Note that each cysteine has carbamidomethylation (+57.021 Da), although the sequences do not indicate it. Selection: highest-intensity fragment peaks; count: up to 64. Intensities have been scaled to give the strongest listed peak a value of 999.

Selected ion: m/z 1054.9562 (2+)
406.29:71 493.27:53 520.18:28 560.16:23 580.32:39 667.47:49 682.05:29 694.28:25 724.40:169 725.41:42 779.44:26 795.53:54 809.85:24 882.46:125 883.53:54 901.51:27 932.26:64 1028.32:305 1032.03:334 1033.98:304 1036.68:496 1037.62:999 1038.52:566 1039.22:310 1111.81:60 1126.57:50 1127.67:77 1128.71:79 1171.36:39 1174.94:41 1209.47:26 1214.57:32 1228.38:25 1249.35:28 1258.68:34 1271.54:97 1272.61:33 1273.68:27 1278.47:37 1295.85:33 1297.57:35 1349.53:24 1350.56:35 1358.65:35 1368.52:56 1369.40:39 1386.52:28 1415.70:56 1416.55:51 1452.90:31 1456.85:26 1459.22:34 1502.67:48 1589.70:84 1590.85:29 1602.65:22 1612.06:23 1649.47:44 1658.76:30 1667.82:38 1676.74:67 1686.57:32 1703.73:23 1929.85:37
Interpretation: SSGNSSSSGSGSGSTSAGSSSPGAR[Label:13C(6)] (almost certain)
PTMs: a heavy SILAC label on R25
Elemental formula: C70[13C]6H127N29O41
Bond coverage: 15 of 24
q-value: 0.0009
From protein: Aspartyl/asparaginyl beta-hydroxylase (ASPH, Q12797)
Species: Homo sapiens
Precursor neutral mass: 2107.898 Da
Order taken from the database: S1-S5, G13-S14, S16-A17, P22-R25
Annotated peaks: 406.29 [y4]; 493.27 [y5]; 520.18 [b6]; 580.32 [y6]; 667.47 [y7]; 694.28 [b8]; 724.40 [y8]; 725.41 [y8 iso1]; 882.46 [y10]; 883.53 [y10 iso1]; 1126.57 [b14]; 1127.67 [y13]; 1209.47 [b15-H2O]; 1214.57 [y14]; 1271.54 [y15]; 1272.61 [y15 iso1]; 1297.57 [b16-NH3]; 1358.65 [y16]; 1368.52 [b17-NH3]; 1369.40 [b17-NH3 iso1]; 1415.70 [y17]; 1416.55 [y17 iso1]; 1502.67 [y18]; 1589.70 [y19]; 1590.85 [y19 iso1]; 1658.76 [y20-H2O]; 1676.74 [y20]; 1686.57 [b21-NH3]; 1703.73 [b21]

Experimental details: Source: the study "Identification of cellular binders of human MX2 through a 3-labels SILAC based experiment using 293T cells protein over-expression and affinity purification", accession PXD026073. Organism: Homo sapiens. Experimental condition: strain: 293T; material: cell lysate; extract: streptavidin affinity purification. enzyme=trypsin. Source instrument: LTQ Orbitrap Velos. Fragment m/z values are accurate only to about 0.5.